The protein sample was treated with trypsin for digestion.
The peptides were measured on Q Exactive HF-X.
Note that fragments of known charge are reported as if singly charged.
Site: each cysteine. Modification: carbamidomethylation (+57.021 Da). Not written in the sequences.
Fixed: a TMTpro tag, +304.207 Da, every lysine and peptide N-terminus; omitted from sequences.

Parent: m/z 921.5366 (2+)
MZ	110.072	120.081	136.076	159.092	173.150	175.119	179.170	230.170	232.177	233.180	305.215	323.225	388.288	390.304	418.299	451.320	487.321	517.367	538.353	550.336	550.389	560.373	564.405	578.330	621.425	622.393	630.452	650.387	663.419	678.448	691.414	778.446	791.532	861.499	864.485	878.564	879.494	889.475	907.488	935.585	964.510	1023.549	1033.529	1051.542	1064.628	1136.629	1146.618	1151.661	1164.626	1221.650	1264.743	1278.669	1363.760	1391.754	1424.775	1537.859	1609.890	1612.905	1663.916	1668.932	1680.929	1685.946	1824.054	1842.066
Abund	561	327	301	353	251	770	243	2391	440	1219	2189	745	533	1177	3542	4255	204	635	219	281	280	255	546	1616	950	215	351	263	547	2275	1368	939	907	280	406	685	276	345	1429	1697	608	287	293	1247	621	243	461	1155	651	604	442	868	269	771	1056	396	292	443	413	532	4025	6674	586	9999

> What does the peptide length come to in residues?
Residues: 12.

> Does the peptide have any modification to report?
Negative.

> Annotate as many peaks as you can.
y1 +K (451.320), y2 +L (564.405), y3 +G (621.425), y4 +G (678.448), y5 +L (791.532), y6 +S (878.564), y7 +G (935.585), y8 +E (1064.628), y9 +S (1151.661), y10 +L (1264.743), y11 +C (1424.775), b1 +L (418.299), b2 +C (578.330), b3 +L (691.414), b4 +S (778.446), b5 +E (907.488), b6 +G (964.510), b7 +S (1051.542), b8 +L (1164.626), b9 +G (1221.650), b10 +G (1278.669), b11 +L (1391.754), b5-H2O (889.475), b7-H2O (1033.529), b8-H2O (1146.618), a1 (390.304), a2 (550.336), a3 (663.419), a5 (879.494), a7 (1023.549), a8 (1136.629), a11 (1363.760), prec (1842.066), tag ion (305.215)

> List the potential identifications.
  LCLSEGSLGGLK, probability 99%